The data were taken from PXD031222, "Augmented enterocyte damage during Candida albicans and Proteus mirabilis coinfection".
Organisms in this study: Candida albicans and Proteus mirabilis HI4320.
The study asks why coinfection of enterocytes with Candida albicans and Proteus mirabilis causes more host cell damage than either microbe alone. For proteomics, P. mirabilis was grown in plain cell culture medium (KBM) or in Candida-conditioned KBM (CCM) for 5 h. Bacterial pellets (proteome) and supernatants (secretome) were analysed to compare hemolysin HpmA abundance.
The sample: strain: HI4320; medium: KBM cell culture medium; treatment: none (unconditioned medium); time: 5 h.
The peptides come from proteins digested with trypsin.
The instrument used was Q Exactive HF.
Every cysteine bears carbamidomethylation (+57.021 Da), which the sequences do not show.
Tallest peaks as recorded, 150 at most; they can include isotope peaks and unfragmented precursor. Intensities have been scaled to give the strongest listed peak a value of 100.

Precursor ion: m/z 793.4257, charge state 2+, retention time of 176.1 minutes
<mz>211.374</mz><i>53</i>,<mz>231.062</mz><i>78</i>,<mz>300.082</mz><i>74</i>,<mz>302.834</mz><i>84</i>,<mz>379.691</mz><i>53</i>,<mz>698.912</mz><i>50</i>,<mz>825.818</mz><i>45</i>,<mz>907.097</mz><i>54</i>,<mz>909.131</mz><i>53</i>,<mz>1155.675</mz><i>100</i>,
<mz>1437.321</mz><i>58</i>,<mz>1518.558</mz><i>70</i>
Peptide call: DDSLPLDSLLAAISR
Chance of being right: 60%
Peaks accounted for:
| m/z | ion |
|---|---|
| 1155.675 | y11 |
| 231.062 | b2 |
| 300.082 | b3-H2O |